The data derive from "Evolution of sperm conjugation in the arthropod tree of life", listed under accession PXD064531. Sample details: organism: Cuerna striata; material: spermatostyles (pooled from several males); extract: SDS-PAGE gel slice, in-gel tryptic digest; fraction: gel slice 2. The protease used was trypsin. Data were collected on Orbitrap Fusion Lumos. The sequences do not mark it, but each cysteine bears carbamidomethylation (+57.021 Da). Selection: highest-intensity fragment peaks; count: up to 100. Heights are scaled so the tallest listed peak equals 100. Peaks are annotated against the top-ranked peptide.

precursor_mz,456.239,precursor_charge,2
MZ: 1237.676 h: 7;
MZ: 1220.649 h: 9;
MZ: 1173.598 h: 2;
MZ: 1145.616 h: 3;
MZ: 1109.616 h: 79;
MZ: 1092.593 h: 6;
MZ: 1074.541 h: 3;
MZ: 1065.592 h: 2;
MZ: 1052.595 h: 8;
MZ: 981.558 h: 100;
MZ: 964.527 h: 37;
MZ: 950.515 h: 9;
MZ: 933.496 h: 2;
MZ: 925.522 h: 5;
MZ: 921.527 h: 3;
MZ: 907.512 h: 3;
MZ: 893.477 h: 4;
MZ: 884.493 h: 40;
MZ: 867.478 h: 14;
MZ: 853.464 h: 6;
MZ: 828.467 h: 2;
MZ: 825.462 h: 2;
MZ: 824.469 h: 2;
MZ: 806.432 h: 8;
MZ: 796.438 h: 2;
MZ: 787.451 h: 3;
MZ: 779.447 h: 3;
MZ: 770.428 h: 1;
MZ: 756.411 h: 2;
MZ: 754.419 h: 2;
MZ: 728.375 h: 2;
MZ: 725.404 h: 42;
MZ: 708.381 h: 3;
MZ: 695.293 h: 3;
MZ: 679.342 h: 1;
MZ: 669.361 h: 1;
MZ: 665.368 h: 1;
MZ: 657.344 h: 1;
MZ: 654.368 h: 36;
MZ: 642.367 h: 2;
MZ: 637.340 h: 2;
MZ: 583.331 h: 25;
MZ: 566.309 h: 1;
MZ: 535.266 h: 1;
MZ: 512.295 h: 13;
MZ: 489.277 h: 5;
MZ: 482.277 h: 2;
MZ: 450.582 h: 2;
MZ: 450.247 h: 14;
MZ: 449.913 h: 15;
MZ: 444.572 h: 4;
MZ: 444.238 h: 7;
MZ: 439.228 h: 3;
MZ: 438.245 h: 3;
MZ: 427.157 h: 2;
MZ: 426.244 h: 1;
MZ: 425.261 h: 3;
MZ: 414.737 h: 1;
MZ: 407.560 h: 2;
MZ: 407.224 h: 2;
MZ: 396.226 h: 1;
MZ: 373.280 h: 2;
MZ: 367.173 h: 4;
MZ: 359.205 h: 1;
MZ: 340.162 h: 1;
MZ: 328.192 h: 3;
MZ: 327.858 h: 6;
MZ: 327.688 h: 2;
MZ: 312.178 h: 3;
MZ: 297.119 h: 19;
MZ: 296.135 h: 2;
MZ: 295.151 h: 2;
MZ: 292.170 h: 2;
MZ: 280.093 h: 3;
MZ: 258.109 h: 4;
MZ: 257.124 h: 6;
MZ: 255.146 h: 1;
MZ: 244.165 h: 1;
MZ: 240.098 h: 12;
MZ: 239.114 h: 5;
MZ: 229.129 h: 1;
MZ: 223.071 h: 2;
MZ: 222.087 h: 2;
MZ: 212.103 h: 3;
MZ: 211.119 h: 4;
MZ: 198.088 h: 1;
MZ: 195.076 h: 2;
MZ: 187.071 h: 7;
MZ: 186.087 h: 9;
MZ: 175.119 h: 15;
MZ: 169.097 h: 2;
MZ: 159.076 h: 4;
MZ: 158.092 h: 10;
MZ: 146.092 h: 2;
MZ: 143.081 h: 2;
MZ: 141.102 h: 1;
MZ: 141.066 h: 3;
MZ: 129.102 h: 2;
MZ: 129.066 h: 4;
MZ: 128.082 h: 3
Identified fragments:
y7 725.404
y6 654.368
y5 583.331
y1 175.119
y4 512.295
b3-18 240.098
y1-17 158.092
b2 187.071
a2 159.076
b3 258.109
y3 425.261
y7-17 708.381
y2 312.178
y6^2 327.688
y6-17 637.340
y2-17 295.151
y8 796.438
y5^2 292.170
y5-17 566.309
First choice: N(+0.98)AAAASLHR
Confidence: very strong
Modifications: deamidation on N1
Chemical formula: C37H62N14O13
Theoretical neutral mass: 910.4621 Da
Matched intensity: 26%
Bonds covered: 8 of 8
From protein: Uncharacterized protein (g.26822, A0A1B6FZ66)
Position in protein: 25-33
Neutral mass: 910.463 Da
Residues whose order the peaks leave open: none